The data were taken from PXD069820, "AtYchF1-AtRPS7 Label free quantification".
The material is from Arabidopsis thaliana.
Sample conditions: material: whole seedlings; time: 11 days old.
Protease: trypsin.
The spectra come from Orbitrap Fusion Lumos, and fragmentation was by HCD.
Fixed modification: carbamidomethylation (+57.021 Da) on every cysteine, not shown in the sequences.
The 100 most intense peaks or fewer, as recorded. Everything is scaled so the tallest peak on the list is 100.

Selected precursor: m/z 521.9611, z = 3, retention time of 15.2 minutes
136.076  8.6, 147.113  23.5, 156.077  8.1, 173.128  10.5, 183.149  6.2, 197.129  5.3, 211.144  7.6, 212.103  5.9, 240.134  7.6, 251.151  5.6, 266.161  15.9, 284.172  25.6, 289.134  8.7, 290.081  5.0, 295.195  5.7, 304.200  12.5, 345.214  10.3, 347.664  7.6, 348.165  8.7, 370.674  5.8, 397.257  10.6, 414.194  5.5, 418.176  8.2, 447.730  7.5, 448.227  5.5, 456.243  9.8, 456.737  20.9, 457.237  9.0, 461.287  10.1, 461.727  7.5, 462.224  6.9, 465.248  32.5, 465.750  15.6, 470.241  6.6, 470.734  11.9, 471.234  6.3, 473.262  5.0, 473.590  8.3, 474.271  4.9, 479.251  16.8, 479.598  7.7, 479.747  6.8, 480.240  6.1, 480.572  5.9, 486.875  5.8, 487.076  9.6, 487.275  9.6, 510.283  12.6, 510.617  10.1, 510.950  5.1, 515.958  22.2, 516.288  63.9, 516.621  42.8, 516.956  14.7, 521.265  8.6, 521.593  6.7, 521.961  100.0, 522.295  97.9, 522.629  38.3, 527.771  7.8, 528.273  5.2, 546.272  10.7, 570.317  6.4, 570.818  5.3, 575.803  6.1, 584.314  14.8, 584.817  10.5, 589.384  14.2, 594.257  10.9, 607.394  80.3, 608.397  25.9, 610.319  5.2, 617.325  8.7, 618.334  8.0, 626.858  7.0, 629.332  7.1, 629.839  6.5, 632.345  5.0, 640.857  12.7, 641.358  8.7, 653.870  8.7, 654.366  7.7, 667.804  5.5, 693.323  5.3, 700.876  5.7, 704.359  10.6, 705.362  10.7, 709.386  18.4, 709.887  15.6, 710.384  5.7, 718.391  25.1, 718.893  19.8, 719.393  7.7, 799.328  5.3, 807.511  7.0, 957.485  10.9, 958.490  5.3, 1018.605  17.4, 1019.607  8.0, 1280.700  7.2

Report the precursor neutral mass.
(m/z − 1.00728) × 3 = 1562.861 Da.

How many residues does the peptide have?
13 amino acid residues.

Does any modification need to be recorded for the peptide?
No reportable modification.

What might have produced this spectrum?
KECKPNSLPILHK - 0.99

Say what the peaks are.
147.113 (y1 +K) | 284.172 (y2 +H) | 397.257 (y3 +L) | 607.394 (y5 +PI) | 304.200 (y5++) | 807.511 (y7 +SL) | 1018.605 (y9 +PN) | 653.870 (y11++ +CK) | 718.391 (y12++ +E) | 418.176 (b3 +KEC) | 546.272 (b4 +K) | 957.485 (b8) | 479.251 (b8++) | 527.771 (b9++ +P) | 584.314 (b10++ +I) | 1280.700 (b11 +L) | 640.857 (b11++) | 709.386 (b12++ +H) | 266.161 (y2-H2O) | 240.134 (b2-H2O) | 370.674 (b6-NH3++) | 414.194 (b7-NH3++) | 470.241 (b8-H2O++) | 470.734 (b8-NH3++) | 575.803 (b10-NH3++) | 632.345 (b11-NH3++) | 700.876 (b12-NH3++) | 515.958 (p-H2O+++) | 516.288 (p-NH3+++) | 521.961 (p+++) | 183.149 (internal LP-CO) | 211.144 (internal LP) | 212.103 (internal PN) | 251.151 (internal LH) | 289.134 (internal CK) | 290.081 (internal EC) | 461.287 (internal PILH) | 471.234 (b8-NH3++ 13C) | 516.621 (p-NH3+++ 13C) | 516.956 (p-NH3+++ 13C2) | 522.295 (p+++ 13C) | 522.629 (p+++ 13C2) | 528.273 (b9++ 13C) | 584.817 (b10++ 13C) | 608.397 (y5 13C) | 641.358 (b11++ 13C) | 654.366 (y11++ 13C) | 709.887 (b12++ 13C) | 710.384 (b12++ 13C2) | 718.893 (y12++ 13C) | 719.393 (y12++ 13C2) | 958.490 (b8 13C) | 1019.607 (y9 13C)

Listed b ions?
b3, b4, b8, b9, b10, b11 and b12.

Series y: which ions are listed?
y1, y2, y3, y5, y7, y9, y11 and y12.

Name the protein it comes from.
Large ribosomal subunit protein uL24c (RPL24, P92959), residues 58 to 70; the same sequence is also encoded elsewhere (other genes: 2).

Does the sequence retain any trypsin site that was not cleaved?
The sequence shows 1: after K1.